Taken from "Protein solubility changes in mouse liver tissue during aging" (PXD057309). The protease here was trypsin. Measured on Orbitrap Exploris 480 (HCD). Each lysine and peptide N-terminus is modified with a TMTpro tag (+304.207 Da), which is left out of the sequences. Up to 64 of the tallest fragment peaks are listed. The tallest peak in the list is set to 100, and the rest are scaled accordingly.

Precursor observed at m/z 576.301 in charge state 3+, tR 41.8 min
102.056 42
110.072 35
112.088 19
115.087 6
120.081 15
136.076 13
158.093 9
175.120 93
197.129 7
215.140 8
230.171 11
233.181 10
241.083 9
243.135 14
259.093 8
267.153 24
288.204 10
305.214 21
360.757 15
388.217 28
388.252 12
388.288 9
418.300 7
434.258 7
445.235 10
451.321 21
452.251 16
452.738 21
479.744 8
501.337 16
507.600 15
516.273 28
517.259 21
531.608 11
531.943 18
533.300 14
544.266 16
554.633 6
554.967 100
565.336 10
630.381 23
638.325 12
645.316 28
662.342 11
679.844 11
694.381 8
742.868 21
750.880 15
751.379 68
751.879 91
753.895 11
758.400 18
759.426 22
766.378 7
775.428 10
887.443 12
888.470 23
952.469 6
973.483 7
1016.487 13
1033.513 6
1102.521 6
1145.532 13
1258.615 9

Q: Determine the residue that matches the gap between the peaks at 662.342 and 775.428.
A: With a residue mass of 113.084, leucine or isoleucine (L/I) matches the gap of 113.086.

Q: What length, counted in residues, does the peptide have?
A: 11 amino acid residues.

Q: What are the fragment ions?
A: 175.120 [y1 +R] | 533.300 [y4 +AMR] | 267.153 [y4 2+] | 662.342 [y5 +E] | 775.428 [y6 +L] | 388.217 [y6 2+] | 452.738 [y7 2+ +E] | 1033.513 [y8 +E] | 517.259 [y8 2+] | 638.325 [y10 2+ +LE] | 452.251 [b1 +M[+15.9949]] | 565.336 [b2 +L] | 694.381 [b3 +E] | 952.469 [b5 +EE] | 158.093 [y1-NH3] | 445.235 [y3-NH3] | 516.273 [y4-NH3] | 645.316 [y5-NH3] | 758.400 [y6-NH3] | 887.443 [y7-NH3] | 1016.487 [y8-NH3] | 1145.532 [y9-NH3] | 1258.615 [y10-NH3] | 501.337 [b2-CH4SO] | 630.381 [b3-CH4SO] | 759.426 [b4-CH4SO] | 888.470 [b5-CH4SO] | 554.967 [precursor-CH4SO 3+] | 102.056 [imm(E)] | 112.088 [imm(R-NH3)] | 305.214 [intact tag]

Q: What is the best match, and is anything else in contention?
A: M[+15.9949]LEEELEAMRR (0.99)

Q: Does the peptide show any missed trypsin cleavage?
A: The enzyme failed to cut after R10, giving a count of 1.

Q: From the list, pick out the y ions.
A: y1, y4, y5, y6, y7, y8 and y10.